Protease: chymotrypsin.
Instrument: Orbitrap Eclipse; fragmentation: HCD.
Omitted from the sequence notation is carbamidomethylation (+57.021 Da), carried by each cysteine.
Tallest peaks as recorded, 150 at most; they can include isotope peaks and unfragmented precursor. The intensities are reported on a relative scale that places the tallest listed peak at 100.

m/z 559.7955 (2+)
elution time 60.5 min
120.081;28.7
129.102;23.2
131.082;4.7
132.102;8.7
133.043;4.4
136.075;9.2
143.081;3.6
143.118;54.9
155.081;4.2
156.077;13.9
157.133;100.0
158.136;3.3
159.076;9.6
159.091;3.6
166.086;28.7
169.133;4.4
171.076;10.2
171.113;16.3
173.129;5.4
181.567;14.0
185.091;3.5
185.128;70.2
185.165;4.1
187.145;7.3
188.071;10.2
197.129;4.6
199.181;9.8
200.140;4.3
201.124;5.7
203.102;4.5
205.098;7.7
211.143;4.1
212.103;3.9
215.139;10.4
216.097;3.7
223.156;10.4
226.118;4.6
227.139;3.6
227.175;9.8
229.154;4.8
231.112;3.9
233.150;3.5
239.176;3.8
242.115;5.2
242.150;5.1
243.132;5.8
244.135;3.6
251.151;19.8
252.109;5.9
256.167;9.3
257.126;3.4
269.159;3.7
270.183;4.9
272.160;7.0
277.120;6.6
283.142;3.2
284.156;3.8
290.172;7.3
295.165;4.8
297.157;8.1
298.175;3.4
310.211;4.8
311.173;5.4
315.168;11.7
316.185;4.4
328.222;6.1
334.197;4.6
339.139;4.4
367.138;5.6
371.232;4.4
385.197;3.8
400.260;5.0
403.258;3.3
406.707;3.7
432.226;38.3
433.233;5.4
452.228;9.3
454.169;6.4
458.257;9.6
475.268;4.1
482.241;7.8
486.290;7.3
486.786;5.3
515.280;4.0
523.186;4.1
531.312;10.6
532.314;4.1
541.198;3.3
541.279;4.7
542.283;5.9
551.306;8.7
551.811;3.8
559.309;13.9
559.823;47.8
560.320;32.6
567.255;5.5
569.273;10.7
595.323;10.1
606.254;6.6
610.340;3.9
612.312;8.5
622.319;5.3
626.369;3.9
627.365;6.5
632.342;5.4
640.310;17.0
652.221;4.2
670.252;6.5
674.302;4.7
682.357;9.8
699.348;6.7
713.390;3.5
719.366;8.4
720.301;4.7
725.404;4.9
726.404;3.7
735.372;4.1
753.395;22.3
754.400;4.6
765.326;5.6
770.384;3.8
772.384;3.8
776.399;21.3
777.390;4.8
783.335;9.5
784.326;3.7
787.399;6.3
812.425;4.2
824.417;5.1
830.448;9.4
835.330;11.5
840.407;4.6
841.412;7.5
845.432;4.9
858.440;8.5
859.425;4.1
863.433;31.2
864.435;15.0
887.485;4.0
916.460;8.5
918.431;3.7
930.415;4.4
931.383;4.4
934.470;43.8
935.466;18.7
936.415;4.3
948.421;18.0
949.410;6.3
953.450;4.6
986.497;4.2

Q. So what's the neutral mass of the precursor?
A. 1117.576 Da, calculated as (m/z − 1.00728) × 2.

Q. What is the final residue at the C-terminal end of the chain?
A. Tyrosine, written Y.

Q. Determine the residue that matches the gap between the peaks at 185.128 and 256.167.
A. The gap equals 71.039 and corresponds to alanine (A), which has a residue mass of 71.037.

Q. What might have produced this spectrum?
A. ALASGSSIHLY 0.99

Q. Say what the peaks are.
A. Y immonium = 136.075, a2+ = 157.133, a2+ isotope = 158.136, b2+ = 185.128, int(ASG) = 216.097, b3+ = 256.167, int(LAS) = 272.160, y2+ = 295.165, y3+ = 432.226, y3+ isotope = 433.233, y10-H2O++ = 515.280, y5+ = 632.342, y6+ = 719.366, y7+ = 776.399, b9+ = 824.417, y8-H2O+ = 845.432, y8+ = 863.433, y8+ isotope = 864.435, y9-H2O+ = 916.460, y9+ = 934.470, y9+ isotope = 935.466

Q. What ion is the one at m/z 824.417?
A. The signal at m/z 824.417 is annotated b9+: the first 9 residues (ALASGSSIH), charge 1+.

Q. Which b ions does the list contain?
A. b2, b3 and b9.

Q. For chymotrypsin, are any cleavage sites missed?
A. 2, C-terminal to L2 and L10.